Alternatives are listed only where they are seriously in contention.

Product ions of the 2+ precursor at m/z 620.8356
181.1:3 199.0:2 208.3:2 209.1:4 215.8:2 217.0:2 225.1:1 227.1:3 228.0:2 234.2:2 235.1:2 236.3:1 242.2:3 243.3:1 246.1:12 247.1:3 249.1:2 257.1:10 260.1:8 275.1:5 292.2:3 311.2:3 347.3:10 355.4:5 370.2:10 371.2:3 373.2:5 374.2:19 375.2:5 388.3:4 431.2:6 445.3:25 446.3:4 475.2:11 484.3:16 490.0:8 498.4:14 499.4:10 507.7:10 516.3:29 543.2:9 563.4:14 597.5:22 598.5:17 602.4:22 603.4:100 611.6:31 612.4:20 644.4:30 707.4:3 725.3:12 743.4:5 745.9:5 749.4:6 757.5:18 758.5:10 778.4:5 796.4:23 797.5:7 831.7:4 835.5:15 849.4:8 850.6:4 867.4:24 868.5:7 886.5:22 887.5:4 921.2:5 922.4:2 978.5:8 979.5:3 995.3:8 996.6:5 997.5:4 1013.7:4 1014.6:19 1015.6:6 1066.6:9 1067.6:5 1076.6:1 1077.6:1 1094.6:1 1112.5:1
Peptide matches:
* (+42.01)-ALQELQAAQAR [0.90]
Mods: acetylation on the N-terminus
Elemental formula: C52H89N17O18
Precursor error: -0.4 ppm
Share of listed intensity explained: 48%
Backbone bonds with an ion: 9 of 10
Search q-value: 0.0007
From protein: KN motif and ankyrin repeat domain-containing protein 2 (KANK2, Q63ZY3)
Measured neutral mass: 1239.657 Da
Residues whose order the peaks leave open: A1-L2
Matched peaks: y2 (246.1) | y3 (374.2) | y4 (445.3) | y5 (516.3) | y6 (644.4) | y7 (757.5) | y8 (886.5) | y9 (1014.6) | b2 (227.1) | b4 (484.3) | b5 (597.5) | b6 (725.3) | b7 (796.4) | b8 (867.4) | b10 (1066.6) | b2-H2O (209.1) | b6-H2O (707.4) | b7-H2O (778.4) | b8-H2O (849.4) | b9-NH3 (978.5) | parent-H2O++ (611.6) | y3 13C (375.2) | y4 13C (446.3) | y7 13C (758.5) | b7 13C (797.5) | y8 13C (887.5) | b9-NH3 13C (979.5) | y9 13C (1015.6) | b10 13C (1067.6)

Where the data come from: The sample analysed here came from Homo sapiens. CHAPS lysis, anti-NRBP1/2 or IgG immunoprecipitation on Protein G Dynabeads, 4–12% Bis-Tris gel, in-gel trypsin digestion; nanoLC C18 on LTQ Orbitrap XL (TOP5) or Orbitrap Elite (TOP25), data-dependent acquisition. Recorded for this sample: strain: MCF-7; material: cells; extract: immunoprecipitate, in-gel trypsin digest. Proteolysis: trypsin. Fragments were measured at unit resolution, so match them within 0.5 m/z.